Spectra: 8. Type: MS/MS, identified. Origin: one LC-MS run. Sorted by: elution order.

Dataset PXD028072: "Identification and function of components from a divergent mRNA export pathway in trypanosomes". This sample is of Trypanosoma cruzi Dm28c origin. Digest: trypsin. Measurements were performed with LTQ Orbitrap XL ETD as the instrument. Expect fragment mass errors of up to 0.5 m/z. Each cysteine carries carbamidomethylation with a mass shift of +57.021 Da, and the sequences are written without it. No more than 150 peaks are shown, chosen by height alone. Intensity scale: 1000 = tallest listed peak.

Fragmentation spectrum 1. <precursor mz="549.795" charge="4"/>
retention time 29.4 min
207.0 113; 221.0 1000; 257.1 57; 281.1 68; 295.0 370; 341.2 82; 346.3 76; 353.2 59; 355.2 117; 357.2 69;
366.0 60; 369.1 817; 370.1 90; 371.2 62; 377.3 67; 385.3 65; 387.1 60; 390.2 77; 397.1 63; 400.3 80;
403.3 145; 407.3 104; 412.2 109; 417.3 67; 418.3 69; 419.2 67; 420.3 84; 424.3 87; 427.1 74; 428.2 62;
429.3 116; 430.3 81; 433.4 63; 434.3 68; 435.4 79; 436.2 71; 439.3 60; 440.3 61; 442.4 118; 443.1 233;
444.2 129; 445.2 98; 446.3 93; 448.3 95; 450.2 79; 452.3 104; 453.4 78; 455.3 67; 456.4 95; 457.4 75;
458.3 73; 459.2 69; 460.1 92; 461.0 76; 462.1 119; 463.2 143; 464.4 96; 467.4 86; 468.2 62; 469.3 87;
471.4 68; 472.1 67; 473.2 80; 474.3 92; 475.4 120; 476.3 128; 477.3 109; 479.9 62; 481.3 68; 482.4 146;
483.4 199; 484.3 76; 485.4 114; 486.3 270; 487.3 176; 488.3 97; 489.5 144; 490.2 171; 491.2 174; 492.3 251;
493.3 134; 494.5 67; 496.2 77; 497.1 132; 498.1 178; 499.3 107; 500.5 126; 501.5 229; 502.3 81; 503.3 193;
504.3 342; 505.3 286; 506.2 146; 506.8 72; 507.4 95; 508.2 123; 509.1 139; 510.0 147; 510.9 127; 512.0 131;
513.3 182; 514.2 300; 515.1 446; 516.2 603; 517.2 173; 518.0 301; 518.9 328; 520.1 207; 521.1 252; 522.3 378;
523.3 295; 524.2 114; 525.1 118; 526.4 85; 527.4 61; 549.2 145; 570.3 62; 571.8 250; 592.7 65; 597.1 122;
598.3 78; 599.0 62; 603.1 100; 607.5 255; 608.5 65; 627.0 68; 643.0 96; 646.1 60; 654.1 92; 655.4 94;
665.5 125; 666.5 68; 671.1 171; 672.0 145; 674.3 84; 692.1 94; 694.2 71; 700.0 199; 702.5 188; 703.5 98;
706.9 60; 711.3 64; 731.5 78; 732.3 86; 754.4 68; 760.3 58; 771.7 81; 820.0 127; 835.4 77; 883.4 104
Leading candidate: RLAAQGGGSGGAANSKPLLSGGNR (99%)
Matched intensity: 12%; Precursor neutral mass: 2195.151 Da
Ion assignments: 341.2 [b3]; 346.3 [y3]; 403.3 [y4]; 412.2 [b4]; 490.2 [y5]; 492.3 [b12^2]; 515.1 [y17^3 or y10^2]; 518.9 [b13-H2O^2]; 522.3 [b5-H2O]; 607.5 [y12^2]; 700.0 [y15^2]; 711.3 [b8]

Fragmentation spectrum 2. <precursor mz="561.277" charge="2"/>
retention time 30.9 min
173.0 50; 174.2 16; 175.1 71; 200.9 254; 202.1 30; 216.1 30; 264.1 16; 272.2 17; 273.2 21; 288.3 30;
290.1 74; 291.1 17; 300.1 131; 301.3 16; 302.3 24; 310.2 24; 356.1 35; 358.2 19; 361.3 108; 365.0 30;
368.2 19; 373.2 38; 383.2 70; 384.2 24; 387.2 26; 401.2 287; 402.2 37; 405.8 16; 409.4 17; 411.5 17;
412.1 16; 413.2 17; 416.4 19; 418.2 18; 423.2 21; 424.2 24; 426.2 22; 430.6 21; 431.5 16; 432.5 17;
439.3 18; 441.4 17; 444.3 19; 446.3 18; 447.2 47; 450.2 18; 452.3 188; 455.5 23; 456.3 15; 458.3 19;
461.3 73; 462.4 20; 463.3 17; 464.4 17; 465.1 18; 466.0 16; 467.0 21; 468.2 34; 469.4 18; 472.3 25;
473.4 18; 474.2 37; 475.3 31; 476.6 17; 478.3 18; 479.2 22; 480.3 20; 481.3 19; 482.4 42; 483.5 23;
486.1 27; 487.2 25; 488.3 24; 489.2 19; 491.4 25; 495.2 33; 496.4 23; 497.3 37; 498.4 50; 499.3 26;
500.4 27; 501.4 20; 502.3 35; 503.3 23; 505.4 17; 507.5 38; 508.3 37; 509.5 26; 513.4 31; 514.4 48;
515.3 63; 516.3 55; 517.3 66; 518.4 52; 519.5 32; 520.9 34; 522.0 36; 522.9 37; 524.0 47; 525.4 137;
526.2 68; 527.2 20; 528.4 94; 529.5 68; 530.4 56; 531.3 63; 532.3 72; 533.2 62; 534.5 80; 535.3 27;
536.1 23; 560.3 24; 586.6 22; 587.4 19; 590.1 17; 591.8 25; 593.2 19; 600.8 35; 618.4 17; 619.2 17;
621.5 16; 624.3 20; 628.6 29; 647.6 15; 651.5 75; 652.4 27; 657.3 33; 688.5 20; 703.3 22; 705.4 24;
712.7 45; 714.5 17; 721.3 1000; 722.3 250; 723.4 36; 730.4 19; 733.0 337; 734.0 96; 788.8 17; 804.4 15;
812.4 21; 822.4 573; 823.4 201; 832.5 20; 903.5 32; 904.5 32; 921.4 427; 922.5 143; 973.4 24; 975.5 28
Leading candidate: AEVTPENAYK (99%)
Matched intensity: 47%; Precursor neutral mass: 1120.539 Da
Ion assignments: 173.0 [a2]; 200.9 [b2]; 300.1 [b3]; 310.2 [y2]; 361.3 [y6^2]; 383.2 [b4-H2O]; 384.2 [b4-H2O M+1]; 401.2 [b4]; 402.2 [b4 M+1]; 452.3 [y8-H2O^2]; 495.2 [y4]; 624.3 [y5]; 703.3 [y6-H2O]; 721.3 [y6]; 722.3 [y6 M+1]; 812.4 [b8]; 822.4 [y7]; 823.4 [y7 M+1]; 921.4 [y8]; 922.5 [y8 M+1]; 975.5 [b9]

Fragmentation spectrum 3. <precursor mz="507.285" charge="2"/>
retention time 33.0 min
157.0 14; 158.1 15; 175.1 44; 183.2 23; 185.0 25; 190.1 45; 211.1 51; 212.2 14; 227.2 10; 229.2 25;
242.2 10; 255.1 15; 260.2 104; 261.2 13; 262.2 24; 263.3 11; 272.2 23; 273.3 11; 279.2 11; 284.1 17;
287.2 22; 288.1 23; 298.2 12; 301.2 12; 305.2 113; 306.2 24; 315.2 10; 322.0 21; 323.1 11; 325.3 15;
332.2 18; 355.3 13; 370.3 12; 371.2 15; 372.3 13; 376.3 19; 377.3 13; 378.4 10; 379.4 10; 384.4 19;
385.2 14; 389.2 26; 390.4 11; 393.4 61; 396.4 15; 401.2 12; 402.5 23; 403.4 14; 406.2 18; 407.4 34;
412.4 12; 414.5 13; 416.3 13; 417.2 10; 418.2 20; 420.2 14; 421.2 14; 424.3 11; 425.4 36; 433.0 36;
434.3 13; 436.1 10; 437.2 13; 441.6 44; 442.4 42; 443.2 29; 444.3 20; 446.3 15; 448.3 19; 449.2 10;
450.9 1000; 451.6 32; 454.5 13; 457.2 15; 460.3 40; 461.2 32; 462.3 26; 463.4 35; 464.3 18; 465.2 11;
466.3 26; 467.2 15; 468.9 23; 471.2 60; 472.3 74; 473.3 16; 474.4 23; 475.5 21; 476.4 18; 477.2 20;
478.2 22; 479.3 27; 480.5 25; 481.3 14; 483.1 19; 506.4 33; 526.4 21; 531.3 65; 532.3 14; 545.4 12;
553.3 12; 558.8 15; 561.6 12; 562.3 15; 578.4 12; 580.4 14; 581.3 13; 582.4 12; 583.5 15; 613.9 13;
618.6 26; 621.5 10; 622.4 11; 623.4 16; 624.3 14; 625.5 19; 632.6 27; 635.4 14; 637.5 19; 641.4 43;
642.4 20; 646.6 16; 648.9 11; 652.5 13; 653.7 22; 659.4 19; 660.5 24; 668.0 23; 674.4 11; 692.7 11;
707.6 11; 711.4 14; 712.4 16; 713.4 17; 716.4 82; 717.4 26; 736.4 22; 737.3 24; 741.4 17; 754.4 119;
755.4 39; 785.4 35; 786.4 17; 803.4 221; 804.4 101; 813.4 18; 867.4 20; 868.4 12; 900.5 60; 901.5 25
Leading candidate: LPSGQAAELK (99%)
Matched intensity: 46%; Precursor neutral mass: 1012.555 Da
Ion assignments: 183.2 [a2]; 211.1 [b2]; 260.2 [y2]; 389.2 [y3]; 450.9 [y9^2]; 460.3 [y4]; 466.3 [b5-NH3]; 531.3 [y5]; 532.3 [y5 M+1]; 641.4 [y6-H2O]; 716.4 [y7]; 717.4 [y7 M+1]; 736.4 [b8-H2O]; 737.3 [b8-NH3]; 754.4 [b8]; 755.4 [b8 M+1]; 785.4 [y8-H2O]; 786.4 [y8-H2O M+1]; 803.4 [y8]; 804.4 [y8 M+1]; 900.5 [y9]; 901.5 [y9 M+1]

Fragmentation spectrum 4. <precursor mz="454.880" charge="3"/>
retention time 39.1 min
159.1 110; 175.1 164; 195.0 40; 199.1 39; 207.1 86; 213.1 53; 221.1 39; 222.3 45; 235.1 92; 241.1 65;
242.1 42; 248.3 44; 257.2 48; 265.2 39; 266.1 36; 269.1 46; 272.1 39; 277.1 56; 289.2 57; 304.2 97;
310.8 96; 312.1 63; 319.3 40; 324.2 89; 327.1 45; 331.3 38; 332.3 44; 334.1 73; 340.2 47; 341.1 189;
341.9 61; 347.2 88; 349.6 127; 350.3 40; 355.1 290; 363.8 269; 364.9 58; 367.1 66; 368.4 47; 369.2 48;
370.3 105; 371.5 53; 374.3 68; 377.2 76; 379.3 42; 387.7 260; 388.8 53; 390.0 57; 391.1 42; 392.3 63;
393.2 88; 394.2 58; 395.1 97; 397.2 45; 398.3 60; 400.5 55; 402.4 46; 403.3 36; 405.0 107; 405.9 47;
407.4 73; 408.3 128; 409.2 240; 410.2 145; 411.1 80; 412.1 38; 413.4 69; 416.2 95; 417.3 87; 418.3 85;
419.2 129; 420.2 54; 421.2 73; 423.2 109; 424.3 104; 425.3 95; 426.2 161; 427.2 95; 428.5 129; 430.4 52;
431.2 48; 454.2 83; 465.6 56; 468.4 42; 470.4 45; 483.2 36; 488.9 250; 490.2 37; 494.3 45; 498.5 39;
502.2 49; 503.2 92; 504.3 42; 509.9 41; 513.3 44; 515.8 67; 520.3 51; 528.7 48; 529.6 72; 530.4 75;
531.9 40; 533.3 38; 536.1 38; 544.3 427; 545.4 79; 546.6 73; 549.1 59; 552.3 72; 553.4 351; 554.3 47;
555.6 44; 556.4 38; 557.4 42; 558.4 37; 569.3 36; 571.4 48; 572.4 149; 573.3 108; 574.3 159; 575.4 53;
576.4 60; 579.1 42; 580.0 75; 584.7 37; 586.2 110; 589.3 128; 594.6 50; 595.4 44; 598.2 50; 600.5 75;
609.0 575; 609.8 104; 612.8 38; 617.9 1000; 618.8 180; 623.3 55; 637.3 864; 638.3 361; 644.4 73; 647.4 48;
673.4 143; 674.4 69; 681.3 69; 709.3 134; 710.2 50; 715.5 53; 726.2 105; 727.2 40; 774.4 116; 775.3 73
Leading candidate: KEEAMHWFER (99%)
Matched intensity: 36%; Precursor neutral mass: 1361.618 Da
Ion assignments: 159.1 [immonium W]; 175.1 [y1]; 304.2 [y2]; 363.8 [b6^2]; 387.7 [y5^2]; 488.9 [y7^2]; 544.3 [y8-H2O^2]; 553.4 [y8^2]; 589.3 [b5]; 609.0 [y9-H2O^2]; 617.9 [y9^2]; 637.3 [y4]; 638.3 [y4 M+1]; 726.2 [b6]; 727.2 [b6 M+1]; 774.4 [y5]; 775.3 [y5 M+1]

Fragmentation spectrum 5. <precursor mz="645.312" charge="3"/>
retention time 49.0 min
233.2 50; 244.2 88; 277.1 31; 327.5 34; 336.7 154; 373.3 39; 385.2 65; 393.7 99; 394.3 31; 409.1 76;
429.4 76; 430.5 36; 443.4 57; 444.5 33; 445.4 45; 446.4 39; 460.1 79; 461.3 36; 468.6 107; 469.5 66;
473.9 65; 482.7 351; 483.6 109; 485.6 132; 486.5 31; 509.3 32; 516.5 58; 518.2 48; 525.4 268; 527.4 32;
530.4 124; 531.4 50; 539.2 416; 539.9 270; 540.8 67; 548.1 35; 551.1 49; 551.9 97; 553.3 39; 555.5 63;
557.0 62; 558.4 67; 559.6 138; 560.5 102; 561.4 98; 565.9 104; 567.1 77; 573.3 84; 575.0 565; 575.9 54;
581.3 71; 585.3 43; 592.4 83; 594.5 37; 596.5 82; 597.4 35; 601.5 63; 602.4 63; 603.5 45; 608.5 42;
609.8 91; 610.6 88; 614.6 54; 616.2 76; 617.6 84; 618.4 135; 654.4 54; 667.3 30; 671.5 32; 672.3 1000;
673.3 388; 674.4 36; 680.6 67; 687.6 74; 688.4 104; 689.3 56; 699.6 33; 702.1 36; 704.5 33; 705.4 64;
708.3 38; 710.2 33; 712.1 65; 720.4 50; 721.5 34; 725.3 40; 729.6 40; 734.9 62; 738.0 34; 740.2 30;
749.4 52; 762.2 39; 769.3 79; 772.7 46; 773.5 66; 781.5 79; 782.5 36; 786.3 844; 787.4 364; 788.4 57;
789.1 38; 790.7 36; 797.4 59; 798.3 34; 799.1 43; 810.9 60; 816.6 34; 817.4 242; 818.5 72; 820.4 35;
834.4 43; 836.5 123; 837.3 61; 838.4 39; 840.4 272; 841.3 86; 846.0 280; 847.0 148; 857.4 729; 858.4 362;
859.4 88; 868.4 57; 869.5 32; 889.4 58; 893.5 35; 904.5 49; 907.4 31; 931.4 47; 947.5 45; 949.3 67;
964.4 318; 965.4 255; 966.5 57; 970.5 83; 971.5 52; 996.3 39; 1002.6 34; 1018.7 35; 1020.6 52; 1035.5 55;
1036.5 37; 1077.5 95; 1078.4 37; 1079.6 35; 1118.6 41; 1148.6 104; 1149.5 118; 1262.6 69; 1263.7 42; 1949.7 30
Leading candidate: MLKDAEEFLANPDSEPK (99%)
Matched intensity: 53%; Precursor neutral mass: 1932.914 Da
Ion assignments: 244.2 [y2]; 336.7 [y6^2]; 393.7 [y7^2]; 429.4 [y8^2]; 482.7 [b8^2]; 485.6 [y9^2]; 530.4 [b9-H2O^2]; 539.2 [b9^2]; 559.6 [y10^2]; 565.9 [b10-H2O^2]; 575.0 [b10^2]; 672.3 [y6]; 673.3 [y6 M+1]; 688.4 [b6 or y12^2]; 769.3 [y7-NH3]; 786.3 [y7]; 787.4 [y7 M+1]; 817.4 [b7]; 818.5 [b7 M+1]; 836.5 [y15-H2O^2]; 840.4 [y8-NH3]; 841.3 [y8-NH3 M+1]; 846.0 [b15^2]; 857.4 [y8]; 858.4 [y8 M+1]; 964.4 [b8]; 970.5 [y9]; 971.5 [y9 M+1]; 1077.5 [b9]; 1078.4 [b9 M+1]; 1148.6 [b10]; 1262.6 [b11]; 1263.7 [b11 M+1]

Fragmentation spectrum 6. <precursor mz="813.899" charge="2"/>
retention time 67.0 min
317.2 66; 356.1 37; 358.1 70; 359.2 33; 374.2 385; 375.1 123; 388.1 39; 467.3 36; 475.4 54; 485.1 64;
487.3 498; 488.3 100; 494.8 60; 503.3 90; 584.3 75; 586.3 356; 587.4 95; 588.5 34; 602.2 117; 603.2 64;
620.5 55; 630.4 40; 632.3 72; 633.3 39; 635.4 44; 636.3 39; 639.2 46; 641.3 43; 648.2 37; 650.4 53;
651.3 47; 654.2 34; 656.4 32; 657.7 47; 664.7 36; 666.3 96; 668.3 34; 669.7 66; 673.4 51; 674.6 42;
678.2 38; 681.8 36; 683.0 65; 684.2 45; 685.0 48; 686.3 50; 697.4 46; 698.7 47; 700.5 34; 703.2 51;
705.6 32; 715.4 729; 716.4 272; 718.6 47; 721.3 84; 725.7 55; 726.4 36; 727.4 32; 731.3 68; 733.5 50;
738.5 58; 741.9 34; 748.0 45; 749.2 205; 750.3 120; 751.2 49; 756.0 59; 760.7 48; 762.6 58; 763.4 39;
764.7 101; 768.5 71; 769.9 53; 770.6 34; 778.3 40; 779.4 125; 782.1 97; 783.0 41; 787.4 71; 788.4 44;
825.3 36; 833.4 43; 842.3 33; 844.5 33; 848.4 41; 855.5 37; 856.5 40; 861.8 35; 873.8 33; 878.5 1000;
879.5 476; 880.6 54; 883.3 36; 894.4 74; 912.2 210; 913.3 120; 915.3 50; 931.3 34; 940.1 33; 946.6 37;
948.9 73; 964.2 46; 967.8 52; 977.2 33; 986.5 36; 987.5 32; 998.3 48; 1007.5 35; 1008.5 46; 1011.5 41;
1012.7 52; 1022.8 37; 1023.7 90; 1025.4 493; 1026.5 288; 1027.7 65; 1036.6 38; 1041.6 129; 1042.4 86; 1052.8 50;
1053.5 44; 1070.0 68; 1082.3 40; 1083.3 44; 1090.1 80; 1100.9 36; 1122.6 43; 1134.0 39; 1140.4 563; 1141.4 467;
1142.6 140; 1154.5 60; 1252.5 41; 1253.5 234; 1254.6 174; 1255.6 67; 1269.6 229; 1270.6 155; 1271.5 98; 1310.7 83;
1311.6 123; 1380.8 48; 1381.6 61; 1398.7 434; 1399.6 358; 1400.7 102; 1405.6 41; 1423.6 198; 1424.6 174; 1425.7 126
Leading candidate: VEEEDFYEVLGLGK (99%)
Matched intensity: 59%; Precursor neutral mass: 1625.783 Da
Ion assignments: 317.2 [y3]; 358.1 [b3]; 374.2 [y4]; 375.1 [y4 M+1]; 487.3 [y5]; 488.3 [y5 M+1]; 584.3 [b5-H2O]; 586.3 [y6]; 587.4 [y6 M+1]; 602.2 [b5]; 697.4 [y7-H2O]; 715.4 [y7]; 716.4 [y7 M+1]; 721.3 [a6]; 731.3 [b6-H2O]; 749.2 [b6]; 750.3 [b6 M+1]; 764.7 [y13^2]; 878.5 [y8]; 879.5 [y8 M+1]; 894.4 [b7-H2O]; 912.2 [b7]; 913.3 [b7 M+1]; 1007.5 [y9-H2O]; 1008.5 [y9-NH3]; 1025.4 [y9]; 1026.5 [y9 M+1]; 1140.4 [b9 or y10]; 1252.5 [y11-NH3]; 1253.5 [b10]; 1254.6 [b10 M+1]; 1269.6 [y11]; 1270.6 [y11 M+1]; 1310.7 [b11]; 1381.6 [y12-NH3]; 1398.7 [y12]; 1399.6 [y12 M+1]; 1405.6 [b12-H2O]; 1423.6 [b12]; 1424.6 [b12 M+1]

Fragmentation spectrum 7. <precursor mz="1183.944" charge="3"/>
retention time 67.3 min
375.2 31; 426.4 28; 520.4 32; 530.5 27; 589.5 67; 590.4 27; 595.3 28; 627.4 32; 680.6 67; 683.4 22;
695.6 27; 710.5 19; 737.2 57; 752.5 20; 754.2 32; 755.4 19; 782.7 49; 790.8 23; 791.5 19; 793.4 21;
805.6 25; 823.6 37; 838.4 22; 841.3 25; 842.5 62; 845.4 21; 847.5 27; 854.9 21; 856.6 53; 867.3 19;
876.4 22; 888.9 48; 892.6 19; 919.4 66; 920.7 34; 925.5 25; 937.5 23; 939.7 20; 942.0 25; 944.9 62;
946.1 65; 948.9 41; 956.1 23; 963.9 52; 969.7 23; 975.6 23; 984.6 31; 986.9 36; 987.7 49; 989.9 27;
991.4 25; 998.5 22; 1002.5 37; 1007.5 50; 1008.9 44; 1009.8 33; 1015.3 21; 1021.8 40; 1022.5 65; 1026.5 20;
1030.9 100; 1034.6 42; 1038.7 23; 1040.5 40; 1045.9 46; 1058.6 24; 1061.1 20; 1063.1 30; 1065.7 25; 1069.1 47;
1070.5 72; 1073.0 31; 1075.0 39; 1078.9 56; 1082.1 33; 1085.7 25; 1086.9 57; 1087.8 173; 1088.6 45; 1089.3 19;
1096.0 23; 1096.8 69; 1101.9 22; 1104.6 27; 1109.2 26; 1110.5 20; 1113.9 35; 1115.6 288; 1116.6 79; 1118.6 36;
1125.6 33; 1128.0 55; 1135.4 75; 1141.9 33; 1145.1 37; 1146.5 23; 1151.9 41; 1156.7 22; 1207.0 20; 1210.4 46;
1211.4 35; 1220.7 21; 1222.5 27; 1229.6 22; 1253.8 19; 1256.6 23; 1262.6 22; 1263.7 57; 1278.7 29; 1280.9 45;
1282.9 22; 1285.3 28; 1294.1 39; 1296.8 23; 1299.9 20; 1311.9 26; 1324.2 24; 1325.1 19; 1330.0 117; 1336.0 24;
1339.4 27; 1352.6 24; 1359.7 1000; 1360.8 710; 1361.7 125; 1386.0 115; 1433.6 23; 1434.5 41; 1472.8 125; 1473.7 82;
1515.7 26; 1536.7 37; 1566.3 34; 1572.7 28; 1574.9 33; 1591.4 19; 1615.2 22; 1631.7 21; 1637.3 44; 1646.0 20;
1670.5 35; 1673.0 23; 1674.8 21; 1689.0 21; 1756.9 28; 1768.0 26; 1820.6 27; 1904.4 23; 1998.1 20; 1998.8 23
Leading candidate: LYENCVLAATSKPLTDEATLPFPVESVTQSIR (99%)
Matched intensity: 41%; Precursor neutral mass: 3548.810 Da
Ion assignments: 375.2 [y3]; 888.9 [b16^2]; 919.4 [y8]; 1030.9 [b19-H2O^2 or b19-NH3^2]; 1087.8 [b20-NH3^2]; 1096.0 [b20^2]; 1115.6 [y10]; 1116.6 [y10 M+1]; 1222.5 [b11]; 1262.6 [y11]; 1294.1 [y24^2]; 1330.0 [y25^2]; 1359.7 [y12]; 1360.8 [y12 M+1]; 1386.0 [y26^2]; 1472.8 [y13]; 1572.7 [y29^2]; 1631.7 [b30^2]; 1637.3 [y30^2]

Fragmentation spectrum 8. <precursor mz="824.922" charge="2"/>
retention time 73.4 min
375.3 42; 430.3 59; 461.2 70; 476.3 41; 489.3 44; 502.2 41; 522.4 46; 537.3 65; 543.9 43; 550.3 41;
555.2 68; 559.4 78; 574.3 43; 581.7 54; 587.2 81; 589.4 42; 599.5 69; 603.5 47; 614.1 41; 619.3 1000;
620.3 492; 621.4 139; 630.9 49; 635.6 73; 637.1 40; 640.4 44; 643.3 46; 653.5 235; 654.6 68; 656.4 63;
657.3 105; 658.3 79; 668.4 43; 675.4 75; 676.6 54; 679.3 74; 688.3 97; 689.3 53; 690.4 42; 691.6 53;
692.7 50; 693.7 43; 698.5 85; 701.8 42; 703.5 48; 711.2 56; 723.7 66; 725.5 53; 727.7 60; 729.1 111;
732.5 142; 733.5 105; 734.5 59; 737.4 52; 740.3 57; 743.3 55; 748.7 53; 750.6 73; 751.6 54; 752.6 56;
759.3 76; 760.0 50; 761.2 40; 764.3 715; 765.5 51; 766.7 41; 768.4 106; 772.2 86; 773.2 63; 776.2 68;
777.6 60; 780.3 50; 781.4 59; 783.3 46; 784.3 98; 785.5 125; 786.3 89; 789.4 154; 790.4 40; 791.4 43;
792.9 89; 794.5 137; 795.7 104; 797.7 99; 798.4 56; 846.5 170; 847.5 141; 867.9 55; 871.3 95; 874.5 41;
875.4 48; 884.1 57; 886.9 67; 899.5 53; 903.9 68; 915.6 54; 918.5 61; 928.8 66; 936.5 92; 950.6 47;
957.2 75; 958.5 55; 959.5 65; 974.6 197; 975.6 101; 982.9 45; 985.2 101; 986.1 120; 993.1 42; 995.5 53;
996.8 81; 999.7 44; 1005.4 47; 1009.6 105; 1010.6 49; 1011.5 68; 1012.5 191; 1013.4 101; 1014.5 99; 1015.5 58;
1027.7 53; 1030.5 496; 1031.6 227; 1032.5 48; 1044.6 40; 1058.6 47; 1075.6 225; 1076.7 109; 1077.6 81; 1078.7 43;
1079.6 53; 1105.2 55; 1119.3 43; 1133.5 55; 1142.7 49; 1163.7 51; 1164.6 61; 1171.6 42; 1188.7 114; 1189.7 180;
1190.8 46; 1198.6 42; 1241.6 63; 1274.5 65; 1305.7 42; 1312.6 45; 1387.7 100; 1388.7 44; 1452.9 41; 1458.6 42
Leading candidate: DMDVLTQNLPFLSR (99%)
Matched intensity: 31%; Precursor neutral mass: 1647.829 Da
Ion assignments: 375.3 [y3]; 461.2 [b4]; 522.4 [y4]; 574.3 [b5]; 619.3 [y5]; 620.3 [y5 M+1]; 657.3 [b6-H2O]; 675.4 [b6]; 732.5 [y6]; 846.5 [y7]; 974.6 [y8]; 975.6 [y8 M+1]; 1012.5 [b9-H2O]; 1030.5 [b9]; 1031.6 [b9 M+1]; 1058.6 [y9-NH3]; 1075.6 [y9]; 1076.7 [y9 M+1]; 1188.7 [y10]; 1274.5 [b11]; 1387.7 [b12]; 1388.7 [b12 M+1]